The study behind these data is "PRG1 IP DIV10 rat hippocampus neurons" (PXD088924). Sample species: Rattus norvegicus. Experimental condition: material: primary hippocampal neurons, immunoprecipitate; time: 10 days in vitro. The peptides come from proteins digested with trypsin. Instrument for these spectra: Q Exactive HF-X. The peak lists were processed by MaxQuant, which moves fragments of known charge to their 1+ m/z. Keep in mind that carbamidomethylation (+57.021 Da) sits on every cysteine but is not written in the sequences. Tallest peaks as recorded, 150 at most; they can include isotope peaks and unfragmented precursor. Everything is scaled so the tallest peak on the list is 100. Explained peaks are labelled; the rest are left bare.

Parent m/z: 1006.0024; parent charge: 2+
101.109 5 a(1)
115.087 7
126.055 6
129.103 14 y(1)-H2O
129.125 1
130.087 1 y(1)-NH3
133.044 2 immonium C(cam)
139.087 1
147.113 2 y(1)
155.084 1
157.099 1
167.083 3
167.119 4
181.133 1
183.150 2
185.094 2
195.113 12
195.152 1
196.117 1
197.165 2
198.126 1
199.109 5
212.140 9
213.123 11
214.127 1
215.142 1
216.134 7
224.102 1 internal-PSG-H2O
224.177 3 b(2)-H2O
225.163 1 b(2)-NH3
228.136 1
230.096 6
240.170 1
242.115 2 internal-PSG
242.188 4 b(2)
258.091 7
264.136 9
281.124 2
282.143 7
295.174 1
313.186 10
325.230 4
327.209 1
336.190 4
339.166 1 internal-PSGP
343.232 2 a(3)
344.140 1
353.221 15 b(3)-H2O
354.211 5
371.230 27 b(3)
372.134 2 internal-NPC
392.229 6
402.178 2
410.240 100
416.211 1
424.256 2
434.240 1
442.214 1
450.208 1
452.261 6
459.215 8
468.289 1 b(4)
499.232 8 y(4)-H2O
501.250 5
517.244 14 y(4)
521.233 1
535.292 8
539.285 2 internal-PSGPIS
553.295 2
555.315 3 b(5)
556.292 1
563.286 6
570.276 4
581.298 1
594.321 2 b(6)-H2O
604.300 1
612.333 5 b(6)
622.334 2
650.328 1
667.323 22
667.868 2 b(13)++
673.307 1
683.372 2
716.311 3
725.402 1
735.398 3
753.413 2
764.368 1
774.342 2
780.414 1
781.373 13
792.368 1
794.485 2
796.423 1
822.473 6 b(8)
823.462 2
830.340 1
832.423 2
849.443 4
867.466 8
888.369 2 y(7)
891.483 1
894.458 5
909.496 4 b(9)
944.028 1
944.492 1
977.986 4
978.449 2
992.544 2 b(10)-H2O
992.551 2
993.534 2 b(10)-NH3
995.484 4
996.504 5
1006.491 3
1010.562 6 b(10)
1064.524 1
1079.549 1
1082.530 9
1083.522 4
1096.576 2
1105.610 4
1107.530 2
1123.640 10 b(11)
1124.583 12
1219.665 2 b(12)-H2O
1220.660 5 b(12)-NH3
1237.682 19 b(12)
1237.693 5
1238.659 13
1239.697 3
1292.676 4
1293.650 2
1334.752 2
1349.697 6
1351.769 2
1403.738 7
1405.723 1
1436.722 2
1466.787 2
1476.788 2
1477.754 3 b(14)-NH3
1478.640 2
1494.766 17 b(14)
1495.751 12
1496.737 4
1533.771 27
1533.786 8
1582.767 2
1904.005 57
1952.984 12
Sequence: KLEPSGPISTINPCP(ox)PCK
Chance of being right: 35%
Other contenders: KLEPSGPISTINPCPP(ox)CK (35%)